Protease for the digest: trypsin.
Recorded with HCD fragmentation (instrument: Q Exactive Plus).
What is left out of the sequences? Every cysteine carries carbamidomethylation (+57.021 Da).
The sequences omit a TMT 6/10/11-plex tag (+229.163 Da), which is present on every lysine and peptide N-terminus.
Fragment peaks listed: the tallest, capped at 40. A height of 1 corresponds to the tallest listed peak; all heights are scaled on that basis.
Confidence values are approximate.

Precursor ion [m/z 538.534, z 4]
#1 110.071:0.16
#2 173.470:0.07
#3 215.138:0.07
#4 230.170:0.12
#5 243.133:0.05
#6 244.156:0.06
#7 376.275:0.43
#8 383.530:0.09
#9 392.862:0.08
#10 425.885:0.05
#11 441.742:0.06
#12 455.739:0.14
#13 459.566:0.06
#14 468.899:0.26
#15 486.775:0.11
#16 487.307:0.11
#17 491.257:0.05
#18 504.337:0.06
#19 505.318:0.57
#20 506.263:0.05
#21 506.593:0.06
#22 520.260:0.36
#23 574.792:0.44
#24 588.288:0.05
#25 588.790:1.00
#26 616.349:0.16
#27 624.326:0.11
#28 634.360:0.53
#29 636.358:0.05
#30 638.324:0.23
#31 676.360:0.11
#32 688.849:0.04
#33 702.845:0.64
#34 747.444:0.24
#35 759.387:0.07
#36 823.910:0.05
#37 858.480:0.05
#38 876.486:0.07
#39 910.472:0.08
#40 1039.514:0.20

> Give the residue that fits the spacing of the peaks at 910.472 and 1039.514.
The gap comes to 129.042. The residue that fits is glutamate (E), residue mass 129.043.

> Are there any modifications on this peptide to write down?
Nope.

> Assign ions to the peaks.
376.275 [y1], 505.318 [y2], 634.360 [y3], 747.444 [y4], 876.486 [y5], 676.360 [b5], 910.472 [b7], 455.739 [b7++], 1039.514 [b8], 520.260 [b8++], 588.790 [b9++], 392.862 [b9+++], 638.324 [b10++], 425.885 [b10+++], 702.845 [b11++], 468.899 [b11+++], 759.387 [b12++], 506.593 [b12+++], 823.910 [b13++], 487.307 [y2-H2O], 244.156 [y2-H2O++], 616.349 [y3-H2O], 858.480 [y5-H2O], 215.138 [EL-CO internal], 243.133 [EL internal], 110.071 [immonium H], 230.170 [whole tag]

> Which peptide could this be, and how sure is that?
FQGGGPHEHVELEEK
Confidence: 99%